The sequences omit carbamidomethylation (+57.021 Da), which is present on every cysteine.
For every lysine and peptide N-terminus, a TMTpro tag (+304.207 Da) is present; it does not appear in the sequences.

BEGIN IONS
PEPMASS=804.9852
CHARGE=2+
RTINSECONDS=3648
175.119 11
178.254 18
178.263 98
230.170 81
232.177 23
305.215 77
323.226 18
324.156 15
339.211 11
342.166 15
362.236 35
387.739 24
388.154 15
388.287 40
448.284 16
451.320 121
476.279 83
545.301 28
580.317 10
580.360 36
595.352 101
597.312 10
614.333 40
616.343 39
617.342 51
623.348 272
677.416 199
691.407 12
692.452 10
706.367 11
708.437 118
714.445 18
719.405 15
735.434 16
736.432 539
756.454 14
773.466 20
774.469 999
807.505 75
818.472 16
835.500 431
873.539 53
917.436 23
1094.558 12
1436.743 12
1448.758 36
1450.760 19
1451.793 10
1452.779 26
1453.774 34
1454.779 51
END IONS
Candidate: GNFLVPPEK - 0.99
Calculated mass: 1607.9532 Da
Precursor error: +1.6 ppm
Matched intensity: 80%
Cleavages seen: 8 of 8
Protein match: Phytanoyl-CoA dioxygenase domain-containing protein 1 (Phyhd1, Q9DB26)
Position in protein: 90-98
Annotated peaks: 451.320 -> y1 | 580.360 -> y2 | 677.416 -> y3 | 774.469 -> y4 | 387.739 -> y4²⁺ | 873.539 -> y5 | 362.236 -> b1 | 476.279 -> b2 | 623.348 -> b3 | 736.432 -> b4 | 835.500 -> b5 | 756.454 -> y4-H2O | 719.405 -> b4-NH3 | 818.472 -> b5-NH3 | 448.284 -> a2 | 595.352 -> a3 | 708.437 -> a4 | 807.505 -> a5 | 324.156 -> internal-PPE | 305.215 -> whole tag

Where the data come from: The material is from Mus musculus. The sample: material: heart. Proteolytic enzyme: trypsin. MS2 spectra: HCD, acquired on Orbitrap Fusion Lumos.